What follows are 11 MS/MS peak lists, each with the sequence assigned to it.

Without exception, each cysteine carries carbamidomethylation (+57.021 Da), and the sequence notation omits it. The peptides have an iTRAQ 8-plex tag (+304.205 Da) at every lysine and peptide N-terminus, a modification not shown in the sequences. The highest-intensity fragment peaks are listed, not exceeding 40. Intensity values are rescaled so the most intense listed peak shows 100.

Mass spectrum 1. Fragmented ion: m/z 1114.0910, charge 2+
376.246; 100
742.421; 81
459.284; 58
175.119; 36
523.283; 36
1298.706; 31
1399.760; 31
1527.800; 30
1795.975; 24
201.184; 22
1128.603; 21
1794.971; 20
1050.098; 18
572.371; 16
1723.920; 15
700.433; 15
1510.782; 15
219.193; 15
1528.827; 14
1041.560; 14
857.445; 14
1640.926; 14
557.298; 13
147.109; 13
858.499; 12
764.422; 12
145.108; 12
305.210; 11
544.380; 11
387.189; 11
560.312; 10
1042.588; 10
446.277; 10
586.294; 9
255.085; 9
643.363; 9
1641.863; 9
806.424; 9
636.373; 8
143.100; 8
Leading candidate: AM[Oxidation]IQTGISAIDVM[Oxidation]NSIAR [90%]
Elemental formula: C86[13C]7H163N26[15N]O31S2
Theoretical neutral mass: 2226.1655 Da
Ions assigned: 175.119 (y(1)) | 305.210 (cleaved tag) | 376.246 (b(1)) | 387.189 (SAID internal) | 446.277 (y(4)) | 459.284 (b(2)-CH4SO) | 523.283 (b(2)) | 560.312 (y(5)) | 572.371 (b(3)-CH4SO) | 636.373 (b(3)) | 700.433 (b(4)-CH4SO) | 742.421 (y(7)-CH4SO) | 764.422 (b(4)) | 806.424 (y(7)) | 857.445 (y(8)-CH4SO) | 858.499 (b(6)-CH4SO) | 1041.560 (y(10)-CH4SO) | 1128.603 (y(11)-CH4SO) | 1298.706 (y(13)-CH4SO) | 1399.760 (y(14)-CH4SO) | 1527.800 (y(15)-CH4SO)

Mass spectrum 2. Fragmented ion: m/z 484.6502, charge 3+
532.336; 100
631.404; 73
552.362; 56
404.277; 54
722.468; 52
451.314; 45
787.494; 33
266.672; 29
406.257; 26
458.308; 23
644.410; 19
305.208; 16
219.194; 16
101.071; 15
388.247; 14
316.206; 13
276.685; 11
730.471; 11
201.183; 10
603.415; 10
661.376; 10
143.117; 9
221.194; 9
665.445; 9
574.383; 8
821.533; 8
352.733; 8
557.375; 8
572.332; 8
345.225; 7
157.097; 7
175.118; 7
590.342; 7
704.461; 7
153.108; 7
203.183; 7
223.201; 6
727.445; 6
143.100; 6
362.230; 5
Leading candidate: VQVVGLTK [99%]
Elemental formula: C52[13C]14H118N16[15N]2O17
Theoretical neutral mass: 1450.9333 Da
Ions assigned: 101.071 (imm Q) | 157.097 (VG internal) | 276.685 (y(2)++) | 305.208 (cleaved tag) | 352.733 (y(4)-H2O++) | 404.277 (b(1)) | 451.314 (y(1)) | 532.336 (b(2)) | 552.362 (y(2)) | 603.415 (a(3)) | 631.404 (b(3)) | 665.445 (y(3)) | 704.461 (y(4)-H2O) | 722.468 (y(4)) | 730.471 (b(4)) | 787.494 (b(5)) | 821.533 (y(5))

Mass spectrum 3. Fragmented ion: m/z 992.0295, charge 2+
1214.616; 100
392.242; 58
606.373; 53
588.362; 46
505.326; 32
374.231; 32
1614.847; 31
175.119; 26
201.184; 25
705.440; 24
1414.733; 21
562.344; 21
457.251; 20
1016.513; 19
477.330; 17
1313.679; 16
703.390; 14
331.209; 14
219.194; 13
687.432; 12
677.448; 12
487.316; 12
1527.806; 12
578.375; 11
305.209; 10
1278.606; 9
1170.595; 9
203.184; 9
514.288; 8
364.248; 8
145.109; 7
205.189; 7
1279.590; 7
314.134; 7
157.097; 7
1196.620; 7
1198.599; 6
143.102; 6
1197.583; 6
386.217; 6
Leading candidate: SLTVPTPSEFAAM[Oxidation]GVR [90%]
Elemental formula: C80[13C]7H143N22[15N]O27S
Theoretical neutral mass: 1982.0450 Da
Ions assigned: 157.097 (GV internal) | 175.119 (y(1)) | 305.209 (cleaved tag) | 314.134 (PSE internal) | 331.209 (y(3)) | 364.248 (a(1)) | 392.242 (b(1)) | 477.330 (a(2)) | 487.316 (b(2)-H2O) | 505.326 (b(2)) | 578.375 (a(3)) | 588.362 (b(3)-H2O) | 606.373 (b(3)) | 677.448 (a(4)) | 687.432 (b(4)-H2O) | 705.440 (b(4)) | 1016.513 (y(10)-CH4SO) | 1214.616 (y(12)-CH4SO) | 1278.606 (y(12)) | 1313.679 (y(13)-CH4SO) | 1414.733 (y(14)-CH4SO) | 1527.806 (y(15)-CH4SO)

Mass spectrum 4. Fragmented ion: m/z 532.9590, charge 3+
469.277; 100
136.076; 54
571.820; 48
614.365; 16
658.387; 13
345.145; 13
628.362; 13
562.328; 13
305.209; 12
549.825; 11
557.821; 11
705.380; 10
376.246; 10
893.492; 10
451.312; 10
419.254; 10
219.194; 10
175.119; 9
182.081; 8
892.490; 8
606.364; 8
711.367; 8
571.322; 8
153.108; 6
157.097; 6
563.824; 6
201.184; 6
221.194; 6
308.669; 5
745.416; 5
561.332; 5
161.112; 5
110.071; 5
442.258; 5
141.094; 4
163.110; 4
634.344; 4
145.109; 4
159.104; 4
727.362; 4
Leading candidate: NNTAFSPSSVLR [90%]
Elemental formula: C62[13C]7H113N20[15N]O22
Theoretical neutral mass: 1595.8574 Da
Ions assigned: 175.119 (y(1)) | 305.209 (cleaved tag) | 419.254 (b(1)) | 561.332 (y(5)) | 634.344 (b(3)) | 658.387 (y(6)) | 705.380 (b(4)) | 745.416 (y(7)) | 892.490 (y(8))

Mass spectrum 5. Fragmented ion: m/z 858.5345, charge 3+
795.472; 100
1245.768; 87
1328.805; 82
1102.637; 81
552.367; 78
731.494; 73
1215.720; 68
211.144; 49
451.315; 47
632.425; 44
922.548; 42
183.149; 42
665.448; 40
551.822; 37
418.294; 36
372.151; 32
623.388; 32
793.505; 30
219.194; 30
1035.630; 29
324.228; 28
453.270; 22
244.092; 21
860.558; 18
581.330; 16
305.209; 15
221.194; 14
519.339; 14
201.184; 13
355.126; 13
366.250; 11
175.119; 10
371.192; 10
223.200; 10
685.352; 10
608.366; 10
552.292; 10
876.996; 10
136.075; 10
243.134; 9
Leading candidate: ITLVQQDLLPILEQITK [99%]
Elemental formula: C104[13C]14H205N27[15N]2O33
Theoretical neutral mass: 2572.5665 Da
Ions assigned: 183.149 (LP-CO internal) | 211.144 (LP internal) | 243.134 (LE internal) | 244.092 (QD internal) | 305.209 (cleaved tag) | 324.228 (LLP internal) | 371.192 (LEQ internal) | 372.151 (QQD internal) | 418.294 (b(1)) | 451.315 (y(1)) | 453.270 (PILE internal) | 519.339 (b(2)) | 552.367 (y(2)) | 581.330 (PILEQ internal) | 623.388 (y(8)++) | 632.425 (b(3)) | 665.448 (y(3)) | 731.494 (b(4)) | 793.505 (y(4)) | 922.548 (y(5)) | 1035.630 (y(6)) | 1102.637 (b(7)) | 1215.720 (b(8)) | 1245.768 (y(8)) | 1328.805 (b(9))

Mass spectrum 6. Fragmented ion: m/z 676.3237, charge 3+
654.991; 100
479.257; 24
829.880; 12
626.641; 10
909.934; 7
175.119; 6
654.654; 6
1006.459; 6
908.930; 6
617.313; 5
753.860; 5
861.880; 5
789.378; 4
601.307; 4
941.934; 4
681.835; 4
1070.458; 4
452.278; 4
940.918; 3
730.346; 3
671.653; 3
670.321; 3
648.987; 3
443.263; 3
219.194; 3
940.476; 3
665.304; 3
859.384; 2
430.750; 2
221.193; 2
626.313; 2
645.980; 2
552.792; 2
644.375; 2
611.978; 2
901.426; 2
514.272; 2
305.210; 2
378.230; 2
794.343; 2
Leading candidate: FFRSDFEESGAM[Oxidation]QR [99%]
Elemental formula: C81[13C]7H131N24[15N]O28S
Theoretical neutral mass: 2025.9521 Da
Ions assigned: 175.119 (y(1)) | 305.210 (cleaved tag) | 378.230 (b(3)++) | 452.278 (b(1)) | 479.257 (b(5)++) | 514.272 (y(5)-CH4SO) | 552.792 (b(6)++) | 601.307 (y(6)-CH4SO) | 617.313 (b(7)++) | 654.991 (prec-CH4SO+++) | 665.304 (y(6)) | 670.321 (prec-H2O+++) | 681.835 (b(8)++) | 730.346 (y(7)-CH4SO) | 753.860 (b(10)++) | 789.378 (b(11)++) | 794.343 (y(7)) | 859.384 (y(8)-CH4SO) | 940.476 (b(5)-NH3) | 1006.459 (y(9)-CH4SO) | 1070.458 (y(9))

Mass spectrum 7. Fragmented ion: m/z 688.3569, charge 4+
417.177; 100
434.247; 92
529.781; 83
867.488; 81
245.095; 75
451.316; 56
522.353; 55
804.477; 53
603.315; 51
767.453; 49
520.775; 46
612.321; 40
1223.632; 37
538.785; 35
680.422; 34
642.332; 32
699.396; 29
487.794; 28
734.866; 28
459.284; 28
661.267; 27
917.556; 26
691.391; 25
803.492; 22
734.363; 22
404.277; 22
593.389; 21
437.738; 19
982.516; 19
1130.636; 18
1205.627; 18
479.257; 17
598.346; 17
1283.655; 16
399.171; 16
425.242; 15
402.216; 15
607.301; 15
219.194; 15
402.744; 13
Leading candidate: VHDFATTFPM[Oxidation]PGFDPATM[Oxidation]K [90%]
Elemental formula: C111[13C]14H188N28[15N]2O35S2
Theoretical neutral mass: 2749.3705 Da
Ions assigned: 245.095 (PM[Oxidation] internal) | 399.171 (PM[Oxidation]PG internal) | 402.216 (b(4)++) | 404.277 (b(1)) | 417.177 (PGFD internal) | 425.242 (y(5)-H2O++) | 434.247 (y(5)++) | 437.738 (b(5)++) | 451.316 (y(1)) | 479.257 (b(6)-H2O++) | 529.781 (b(7)-H2O++) | 538.785 (b(7)++) | 598.346 (y(2)) | 603.315 (b(8)-H2O++) | 612.321 (b(8)++) | 642.332 (y(9)++) | 661.267 (PM[Oxidation]PGFD internal) | 699.396 (y(3)) | 734.363 (b(10)++) | 734.866 (b(10)++ M+1) | 803.492 (y(5)-CH4SO) | 867.488 (y(5)) | 982.516 (y(6)) | 1205.627 (b(8)-H2O) | 1223.632 (b(8)) | 1283.655 (y(9))

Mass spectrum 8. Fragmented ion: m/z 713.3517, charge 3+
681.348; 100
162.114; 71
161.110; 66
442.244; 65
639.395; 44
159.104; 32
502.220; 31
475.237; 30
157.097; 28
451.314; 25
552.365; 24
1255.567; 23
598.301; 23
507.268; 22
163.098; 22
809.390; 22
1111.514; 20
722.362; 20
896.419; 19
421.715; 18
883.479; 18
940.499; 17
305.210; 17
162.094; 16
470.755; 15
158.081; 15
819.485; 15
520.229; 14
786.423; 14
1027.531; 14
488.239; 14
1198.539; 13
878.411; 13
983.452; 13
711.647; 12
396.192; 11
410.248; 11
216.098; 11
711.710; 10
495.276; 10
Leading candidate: SDSQSSSQSGPM[Oxidation]STK [99%]
Elemental formula: C71[13C]14H144N24[15N]2O35S
Theoretical neutral mass: 2137.0419 Da
Ions assigned: 216.098 (SQ internal) | 305.210 (cleaved tag) | 410.248 (y(5)-CH4SO++) | 442.244 (y(5)++) | 451.314 (y(1)) | 470.755 (y(6)++) | 507.268 (b(2)) | 552.365 (y(2)) | 639.395 (y(3)) | 722.362 (b(4)) | 786.423 (y(4)) | 809.390 (b(5)) | 819.485 (y(5)-CH4SO) | 878.411 (b(6)-H2O) | 883.479 (y(5)) | 896.419 (b(6)) | 940.499 (y(6)) | 983.452 (b(7)) | 1027.531 (y(7)) | 1111.514 (b(8)) | 1198.539 (b(9)) | 1255.567 (b(10))

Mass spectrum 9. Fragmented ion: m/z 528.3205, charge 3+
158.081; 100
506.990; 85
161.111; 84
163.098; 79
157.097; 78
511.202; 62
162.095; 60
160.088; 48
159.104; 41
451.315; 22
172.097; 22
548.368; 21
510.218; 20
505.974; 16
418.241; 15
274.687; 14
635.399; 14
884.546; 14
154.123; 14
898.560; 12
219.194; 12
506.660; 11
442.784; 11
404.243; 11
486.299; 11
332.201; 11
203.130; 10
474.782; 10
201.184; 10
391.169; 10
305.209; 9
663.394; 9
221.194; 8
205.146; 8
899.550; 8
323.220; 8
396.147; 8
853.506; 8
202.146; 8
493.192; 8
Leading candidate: RM[Oxidation]NLISPK [90%]
Elemental formula: C55[13C]14H123N19[15N]2O18S
Theoretical neutral mass: 1581.9486 Da
Ions assigned: 274.687 (y(2)++) | 305.209 (cleaved tag) | 418.241 (b(4)++) | 451.315 (y(1)) | 474.782 (b(5)++) | 506.990 (prec-CH4SO+++) | 548.368 (y(2)) | 635.399 (y(3))

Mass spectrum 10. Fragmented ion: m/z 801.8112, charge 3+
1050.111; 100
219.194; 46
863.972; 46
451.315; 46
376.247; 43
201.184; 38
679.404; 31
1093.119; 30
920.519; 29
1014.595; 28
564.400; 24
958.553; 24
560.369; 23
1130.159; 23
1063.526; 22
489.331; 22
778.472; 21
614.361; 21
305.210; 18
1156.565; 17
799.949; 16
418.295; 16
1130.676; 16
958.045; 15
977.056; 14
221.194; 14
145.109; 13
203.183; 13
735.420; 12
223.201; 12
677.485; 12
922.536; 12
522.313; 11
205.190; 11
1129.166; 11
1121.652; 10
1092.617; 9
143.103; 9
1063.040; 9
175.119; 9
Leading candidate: AIAPIRWDLEEQILK [99%]
Elemental formula: C97[13C]14H183N27[15N]2O29
Theoretical neutral mass: 2402.4147 Da
Ions assigned: 305.210 (cleaved tag) | 376.247 (b(1)) | 451.315 (y(1)) | 489.331 (b(2)) | 560.369 (b(3)) | 564.400 (y(2)) | 614.361 (b(8)++) | 677.485 (y(3)) | 735.420 (b(10)++) | 799.949 (b(11)++) | 863.972 (b(12)++) | 920.519 (b(13)++) | 922.536 (y(12)++) | 958.045 (y(13)++) | 958.553 (y(13)++ M+1) | 977.056 (b(14)++) | 1014.595 (y(14)++)

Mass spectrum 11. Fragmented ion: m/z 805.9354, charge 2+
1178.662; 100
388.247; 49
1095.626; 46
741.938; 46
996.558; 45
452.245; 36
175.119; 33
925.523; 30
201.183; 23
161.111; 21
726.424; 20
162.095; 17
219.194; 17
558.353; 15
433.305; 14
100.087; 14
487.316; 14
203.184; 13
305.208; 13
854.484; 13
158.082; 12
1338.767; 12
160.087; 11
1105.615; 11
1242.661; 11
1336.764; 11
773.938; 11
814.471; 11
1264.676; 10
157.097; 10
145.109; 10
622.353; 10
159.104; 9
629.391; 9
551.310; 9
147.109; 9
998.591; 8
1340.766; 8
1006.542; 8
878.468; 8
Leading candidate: M[Oxidation]VAAQGLAQVM[Oxidation]R [90%]
Elemental formula: C60[13C]7H119N20[15N]O20S2
Theoretical neutral mass: 1609.8587 Da
Ions assigned: 175.119 (y(1)) | 452.245 (b(1)) | 487.316 (b(2)-CH4SO) | 551.310 (b(2)) | 558.353 (b(3)-CH4SO) | 622.353 (b(3)) | 629.391 (b(4)-CH4SO) | 726.424 (y(7)-CH4SO) | 773.938 (prec-CH4SO++) | 814.471 (b(6)-CH4SO) | 854.484 (y(8)-CH4SO) | 878.468 (b(6)) | 925.523 (y(9)-CH4SO) | 996.558 (y(10)-CH4SO) | 998.591 (b(8)-CH4SO) | 1095.626 (y(11)-CH4SO)

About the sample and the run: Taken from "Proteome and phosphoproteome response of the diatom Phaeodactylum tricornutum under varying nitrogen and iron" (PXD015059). Taxonomy: Phaeodactylum tricornutum. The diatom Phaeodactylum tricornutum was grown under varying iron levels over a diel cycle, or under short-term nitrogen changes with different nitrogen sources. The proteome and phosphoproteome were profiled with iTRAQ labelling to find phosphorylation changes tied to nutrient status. Enzyme: trypsin. Analysis was carried out on LTQ Orbitrap Velos.